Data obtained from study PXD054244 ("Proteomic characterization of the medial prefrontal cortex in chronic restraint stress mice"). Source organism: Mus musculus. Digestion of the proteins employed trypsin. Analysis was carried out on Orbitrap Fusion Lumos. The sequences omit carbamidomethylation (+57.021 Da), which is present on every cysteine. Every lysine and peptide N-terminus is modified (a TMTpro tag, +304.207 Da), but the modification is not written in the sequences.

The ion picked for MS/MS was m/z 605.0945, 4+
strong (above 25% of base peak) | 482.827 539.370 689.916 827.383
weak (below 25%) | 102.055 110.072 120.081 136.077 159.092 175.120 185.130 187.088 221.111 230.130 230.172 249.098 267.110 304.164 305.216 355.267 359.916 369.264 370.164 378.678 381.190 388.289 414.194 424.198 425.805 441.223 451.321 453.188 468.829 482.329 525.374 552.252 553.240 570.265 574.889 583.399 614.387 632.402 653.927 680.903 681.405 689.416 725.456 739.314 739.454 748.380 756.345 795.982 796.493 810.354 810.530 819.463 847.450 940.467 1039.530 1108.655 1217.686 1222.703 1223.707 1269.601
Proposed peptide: KINLADDVLAWEHER 99%
Chemical formula: C96[13C]14H175N25[15N]4O31; Monoisotopic mass: 2416.3360 Da; Error: +5.3 ppm; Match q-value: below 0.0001; Protein: BOS complex subunit NCLN (Ncln, Q8VCM8); Location: 360-374; Organism: Mus musculus; Observed mass: 2416.349 Da; Residues whose order the peaks leave open: none
Peak labels:
b7 2+ 689.916
b3 2+ 482.827
y6 827.383
b4 2+ 539.370
y5 756.345
y4 570.265
b6 2+ 632.402
y7 940.467
imm(W) 159.092
y3 441.223
b1 2+ 369.264
y1 175.120
b2 2+ 425.805
b8 2+ 739.454
imm(H) 110.072
b5 2+ 574.889
internal EH 267.110
y5-NH3 2+ 370.164
y3-NH3 424.198
y2 304.164
y5 2+ 378.678
b7-NH3 2+ 681.405
y6-NH3 810.354
y6 2+ 414.194
y4-NH3 553.240
y10 1269.601
intact tag 305.216
y4-H2O 552.252
internal EH-H2O 249.098
internal WEH 453.188
y8 1039.530
imm(E) 102.055
y5-NH3 739.314
internal LA 185.130